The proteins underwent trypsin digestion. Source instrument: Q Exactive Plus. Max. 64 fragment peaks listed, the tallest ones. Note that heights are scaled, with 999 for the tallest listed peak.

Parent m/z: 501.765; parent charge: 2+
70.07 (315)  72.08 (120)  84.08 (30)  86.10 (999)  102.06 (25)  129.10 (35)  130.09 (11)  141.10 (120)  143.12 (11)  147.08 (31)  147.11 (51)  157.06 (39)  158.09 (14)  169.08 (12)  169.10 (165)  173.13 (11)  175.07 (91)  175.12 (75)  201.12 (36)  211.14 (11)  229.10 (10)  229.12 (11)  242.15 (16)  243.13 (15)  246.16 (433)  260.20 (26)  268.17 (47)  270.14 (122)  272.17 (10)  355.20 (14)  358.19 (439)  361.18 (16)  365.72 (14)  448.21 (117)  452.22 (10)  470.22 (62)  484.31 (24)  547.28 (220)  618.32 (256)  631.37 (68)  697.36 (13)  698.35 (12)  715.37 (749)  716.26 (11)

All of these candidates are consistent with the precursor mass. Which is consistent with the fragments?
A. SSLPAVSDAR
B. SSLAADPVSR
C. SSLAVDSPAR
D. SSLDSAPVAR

SSLPAVSDAR, candidate A. Matched b and y ions: 9 for A, 4 for B, 5 for C and 5 for D.

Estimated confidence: 99%
Peaks accounted for: 86.10 (immonium L/I), 715.37 (y7+), 358.19 (y7++), 246.16 (y2+), 70.07 (immonium P), 618.32 (y6+), 547.28 (y5+), 169.10 (internal PA), 270.14 (b3-H2O+), 72.08 (immonium V), 141.10 (internal PA-CO), 448.21 (y4+), 175.07 (b2+), 175.12 (y1+), 470.22 (internal PAVSD), 268.17 (internal PAV), 157.06 (b2-H2O+), 201.12 (internal SL), 147.08 (a2+), 361.18 (y3+), 158.09 (y1-NH3+), 355.20 (internal PAVS), 697.36 (y7-H2O+), 698.35 (y7-NH3+), 211.14 (internal LP), 173.13 (internal SL-CO)